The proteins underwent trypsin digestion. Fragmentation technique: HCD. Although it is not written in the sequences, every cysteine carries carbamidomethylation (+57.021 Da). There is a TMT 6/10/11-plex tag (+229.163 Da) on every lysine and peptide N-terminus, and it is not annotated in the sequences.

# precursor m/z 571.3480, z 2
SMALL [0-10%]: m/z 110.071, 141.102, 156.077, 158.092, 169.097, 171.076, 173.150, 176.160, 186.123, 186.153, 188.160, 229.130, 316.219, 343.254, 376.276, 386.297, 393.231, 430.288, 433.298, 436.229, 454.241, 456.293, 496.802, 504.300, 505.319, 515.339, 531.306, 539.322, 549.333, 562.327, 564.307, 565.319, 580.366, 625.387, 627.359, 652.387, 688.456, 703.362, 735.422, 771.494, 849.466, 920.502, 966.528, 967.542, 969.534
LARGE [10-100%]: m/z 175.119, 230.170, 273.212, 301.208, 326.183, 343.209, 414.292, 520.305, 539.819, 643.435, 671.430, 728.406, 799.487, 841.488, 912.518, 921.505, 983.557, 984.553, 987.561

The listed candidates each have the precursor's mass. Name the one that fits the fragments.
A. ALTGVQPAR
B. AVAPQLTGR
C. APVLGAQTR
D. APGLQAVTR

Answer: A
Matched fragment ions of the b and y series: 10 for A, 3 for B, 3 for C and 3 for D.

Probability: 0.99
Explained peaks:
  175.119 y1
  343.209 y3
  627.359 y6
  728.406 y7
  841.488 y8
  301.208 b1
  414.292 b2
  515.339 b3
  671.430 b5
  799.487 b6
  158.092 y1-17
  229.130 y2-17
  326.183 y3-17
  454.241 y4-17
  273.212 a1
  386.297 a2
  643.435 a5
  771.494 a6
  230.170 whole tag